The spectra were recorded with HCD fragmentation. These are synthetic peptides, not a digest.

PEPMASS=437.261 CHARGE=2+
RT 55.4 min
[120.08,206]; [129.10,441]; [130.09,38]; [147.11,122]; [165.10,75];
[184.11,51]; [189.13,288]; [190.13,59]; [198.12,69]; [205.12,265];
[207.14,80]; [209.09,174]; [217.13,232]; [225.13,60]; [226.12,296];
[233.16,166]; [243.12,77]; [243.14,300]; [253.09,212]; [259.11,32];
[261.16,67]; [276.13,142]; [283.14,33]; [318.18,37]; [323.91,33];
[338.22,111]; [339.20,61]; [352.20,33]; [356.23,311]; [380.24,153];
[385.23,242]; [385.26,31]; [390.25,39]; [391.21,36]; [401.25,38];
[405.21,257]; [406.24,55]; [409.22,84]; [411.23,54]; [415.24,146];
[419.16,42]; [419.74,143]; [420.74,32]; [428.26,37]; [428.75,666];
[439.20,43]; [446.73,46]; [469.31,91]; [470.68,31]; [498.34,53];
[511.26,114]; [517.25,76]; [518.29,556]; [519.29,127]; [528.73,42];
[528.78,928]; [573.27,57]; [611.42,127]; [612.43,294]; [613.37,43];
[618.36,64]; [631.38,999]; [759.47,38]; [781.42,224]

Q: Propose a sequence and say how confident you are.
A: NKLLSGNK
Estimated probability: 99%

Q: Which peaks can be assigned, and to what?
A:
y1-H2O 129.10
y1-NH3 130.09
y1 147.11
b2-H2O 225.13
b2-NH3 226.12
b2 243.14
y2 261.16
y3 318.18
b3-H2O 338.22
b3-NH3 339.20
b3 356.23
y7++ 380.24
y4 405.21
prec-H2O++ 428.26
prec-NH3++ 428.75
b4 469.31
y5 518.29
b6 613.37
y6 631.38
y7 759.47

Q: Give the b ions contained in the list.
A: b2, b3, b4 and b6.

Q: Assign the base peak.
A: The peak at m/z 631.38 belongs to y6, i.e. the last 6 residues (LLSGNK), charge 1+.

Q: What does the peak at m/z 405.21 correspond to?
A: m/z: 405.21 | Ion: y4 | Description: the last 4 residues (SGNK), charge 1+

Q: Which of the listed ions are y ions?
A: y1, y2, y3, y4, y5, y6 and y7.